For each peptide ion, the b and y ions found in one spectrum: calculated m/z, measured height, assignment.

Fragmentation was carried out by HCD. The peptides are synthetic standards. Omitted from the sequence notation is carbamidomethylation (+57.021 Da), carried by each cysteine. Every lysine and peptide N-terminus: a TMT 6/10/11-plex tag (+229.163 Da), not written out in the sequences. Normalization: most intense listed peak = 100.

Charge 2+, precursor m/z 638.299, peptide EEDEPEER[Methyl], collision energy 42
m/z 189.135 rel_int 94 label y1+
m/z 318.177 rel_int 78 label y2+
m/z 359.213 rel_int 30 label b1+
m/z 488.255 rel_int 26 label b2+
m/z 544.273 rel_int 72 label y4+
m/z 603.282 rel_int 100 label b3+
m/z 673.315 rel_int 57 label y5+
m/z 732.325 rel_int 81 label b4+
m/z 788.342 rel_int 10 label y6+
m/z 917.385 rel_int 13 label y7+
m/z 958.420 rel_int 23 label b6+

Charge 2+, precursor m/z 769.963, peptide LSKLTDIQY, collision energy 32
m/z 310.140 rel_int 2 label y2+
m/z 343.254 rel_int 4 label b1+
m/z 430.286 rel_int 2 label b2+
m/z 450.818 rel_int 4 label b4++
m/z 501.342 rel_int 5 label b5++
m/z 558.855 rel_int 100 label b6++
m/z 615.397 rel_int 24 label b7++
m/z 679.426 rel_int 50 label b8++
m/z 787.544 rel_int 2 label b3+
m/z 900.628 rel_int 2 label b4+
m/z 1001.676 rel_int 1 label b5+
m/z 1109.640 rel_int 2 label y7+
m/z 1116.703 rel_int 13 label b6+
m/z 1196.672 rel_int 6 label y8+
m/z 1229.787 rel_int 6 label b7+

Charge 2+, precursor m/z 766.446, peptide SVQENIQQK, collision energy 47
m/z 317.202 rel_int 100 label b1+
m/z 376.276 rel_int 41 label y1+
m/z 416.271 rel_int 51 label b2+
m/z 504.334 rel_int 25 label y2+
m/z 544.329 rel_int 48 label b3+
m/z 632.393 rel_int 15 label y3+
m/z 673.372 rel_int 45 label b4+
m/z 745.477 rel_int 7 label y4+
m/z 787.415 rel_int 52 label b5+
m/z 1028.557 rel_int 8 label b7+

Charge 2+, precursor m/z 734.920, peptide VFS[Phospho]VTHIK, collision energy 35
m/z 329.239 rel_int 75 label b1+
m/z 364.237 rel_int 2 label y4++
m/z 376.276 rel_int 100 label y1+
m/z 476.307 rel_int 39 label b2+
m/z 489.360 rel_int 49 label y2+
m/z 626.419 rel_int 34 label y3+
m/z 727.466 rel_int 40 label y4+
m/z 826.535 rel_int 19 label y5+
m/z 980.480 rel_int 2 label b6+
m/z 993.533 rel_int 5 label y6+

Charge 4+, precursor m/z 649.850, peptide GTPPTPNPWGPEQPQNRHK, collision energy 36
m/z 287.192 rel_int 3 label b1+
m/z 376.276 rel_int 19 label y1+
m/z 388.239 rel_int 41 label b2+
m/z 454.919 rel_int 3 label y9+++
m/z 485.292 rel_int 3 label b3+
m/z 504.799 rel_int 21 label y6++
m/z 513.335 rel_int 5 label y2+
m/z 535.953 rel_int 2 label y11+++
m/z 568.304 rel_int 12 label y12+++
m/z 568.828 rel_int 14 label y7++
m/z 633.349 rel_int 9 label y8++
m/z 681.876 rel_int 43 label y9++
m/z 683.393 rel_int 55 label b5+
m/z 710.386 rel_int 100 label y10++
m/z 803.426 rel_int 31 label y11++
m/z 851.952 rel_int 57 label y12++
m/z 894.488 rel_int 28 label b7+
m/z 908.974 rel_int 5 label y13++
m/z 1008.590 rel_int 12 label y6+
m/z 1136.649 rel_int 3 label y7+
m/z 1419.765 rel_int 3 label y10+

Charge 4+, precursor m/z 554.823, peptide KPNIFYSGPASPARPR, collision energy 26
m/z 175.119 rel_int 9 label y1+
m/z 214.640 rel_int 2 label y3++
m/z 272.172 rel_int 6 label y2+
m/z 294.218 rel_int 87 label b1++
m/z 298.685 rel_int 31 label y5++
m/z 342.201 rel_int 15 label y6++
m/z 342.744 rel_int 2 label b2++
m/z 399.766 rel_int 9 label b3++
m/z 426.246 rel_int 11 label y8++
m/z 454.757 rel_int 11 label y9++
m/z 456.308 rel_int 31 label b4++
m/z 498.273 rel_int 20 label y10++
m/z 529.842 rel_int 38 label b5++
m/z 543.955 rel_int 30 label y15+++
m/z 579.804 rel_int 27 label y11++
m/z 587.428 rel_int 21 label b1+
m/z 596.363 rel_int 31 label y5+
m/z 611.373 rel_int 23 label b6++
m/z 649.040 rel_int 10 label b14+++
m/z 653.339 rel_int 40 label y12++
m/z 654.889 rel_int 18 label b7++
m/z 681.391 rel_int 10 label b15+++
m/z 683.395 rel_int 100 label y6+
m/z 709.881 rel_int 9 label y13++
m/z 754.432 rel_int 7 label y7+
m/z 767.445 rel_int 26 label b10++
m/z 810.961 rel_int 21 label b11++
m/z 815.428 rel_int 74 label y15++